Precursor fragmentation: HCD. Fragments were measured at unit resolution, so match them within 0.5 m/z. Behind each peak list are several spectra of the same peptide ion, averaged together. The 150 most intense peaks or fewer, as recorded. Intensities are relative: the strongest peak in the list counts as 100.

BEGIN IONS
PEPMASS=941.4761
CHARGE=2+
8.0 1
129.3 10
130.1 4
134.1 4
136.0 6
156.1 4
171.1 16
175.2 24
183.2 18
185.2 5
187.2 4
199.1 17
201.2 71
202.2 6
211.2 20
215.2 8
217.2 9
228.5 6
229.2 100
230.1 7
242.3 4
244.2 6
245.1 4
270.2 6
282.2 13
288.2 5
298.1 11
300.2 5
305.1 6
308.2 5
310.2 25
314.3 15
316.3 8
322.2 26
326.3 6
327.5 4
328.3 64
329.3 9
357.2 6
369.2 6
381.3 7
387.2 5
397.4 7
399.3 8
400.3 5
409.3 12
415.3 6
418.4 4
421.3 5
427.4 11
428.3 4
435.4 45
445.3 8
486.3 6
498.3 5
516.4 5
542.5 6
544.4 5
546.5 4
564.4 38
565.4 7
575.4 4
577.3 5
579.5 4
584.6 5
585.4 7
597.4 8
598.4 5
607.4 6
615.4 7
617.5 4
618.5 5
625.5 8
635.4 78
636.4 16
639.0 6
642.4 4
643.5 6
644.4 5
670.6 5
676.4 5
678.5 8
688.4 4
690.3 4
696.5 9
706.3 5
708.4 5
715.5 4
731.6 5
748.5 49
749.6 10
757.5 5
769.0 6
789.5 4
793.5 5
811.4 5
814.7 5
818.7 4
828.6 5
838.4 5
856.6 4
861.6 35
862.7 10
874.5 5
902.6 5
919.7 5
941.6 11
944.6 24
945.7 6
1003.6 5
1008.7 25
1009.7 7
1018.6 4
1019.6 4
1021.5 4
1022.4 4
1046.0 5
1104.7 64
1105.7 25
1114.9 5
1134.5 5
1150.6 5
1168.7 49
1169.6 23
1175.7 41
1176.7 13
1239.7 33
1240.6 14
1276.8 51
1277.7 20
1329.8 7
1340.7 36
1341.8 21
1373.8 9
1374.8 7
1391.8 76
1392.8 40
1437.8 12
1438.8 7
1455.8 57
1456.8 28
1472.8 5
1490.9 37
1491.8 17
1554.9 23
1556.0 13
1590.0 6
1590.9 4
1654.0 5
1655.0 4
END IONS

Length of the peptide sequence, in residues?
It contains 16 residues.

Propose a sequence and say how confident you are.
EVVVDTAC[Carbamidomethyl]M[Oxidation]LLAELFR
Assignment confidence: high
Close rivals: none

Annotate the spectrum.
- y1 +R, 175.2
- y2 +F, 322.2
- y3 +L, 435.4
- y4 +E, 564.4
- y5 +A, 635.4
- y6 +L, 748.5
- y7 +L, 861.6
- y8 +M[Oxidation], 1008.7
- y9 +C[Carbamidomethyl], 1168.7
- y10 +A, 1239.7
- y11 +T, 1340.7
- y12 +D, 1455.8
- y13 +V, 1554.9
- y14 +V, 1654.0
- b2 +EV, 229.2
- b3 +V, 328.3
- b4 +V, 427.4
- b5 +D, 542.5
- b6 +T, 643.5
- b8 +AC[Carbamidomethyl], 874.5
- b9 +M[Oxidation], 1021.5
- b10 +L, 1134.5
- y3-NH3, 418.4
- y5-H2O, 617.5
- y5-NH3, 618.5
- y9-H2O, 1150.6
- y12-H2O, 1437.8
- b2-H2O, 211.2
- b3-H2O, 310.2
- b4-H2O, 409.3
- b6-H2O, 625.5
- b7-H2O, 696.5
- a2, 201.2
- a3, 300.2
- a4, 399.3
- a6, 615.4
- b4 iso1, 428.3
- y4 iso1, 565.4
- y5 iso1, 636.4
- y6 iso1, 749.6
- y7 iso1, 862.7
- y8 iso1, 1009.7
- y9 iso1, 1169.6
- y10 iso1, 1240.6
- y11 iso1, 1341.8
- y12 iso1, 1456.8
- y13 iso1, 1556.0
- y14 iso1, 1655.0

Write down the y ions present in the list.
y1, y2, y3, y4, y5, y6, y7, y8, y9, y10, y11, y12, y13 and y14.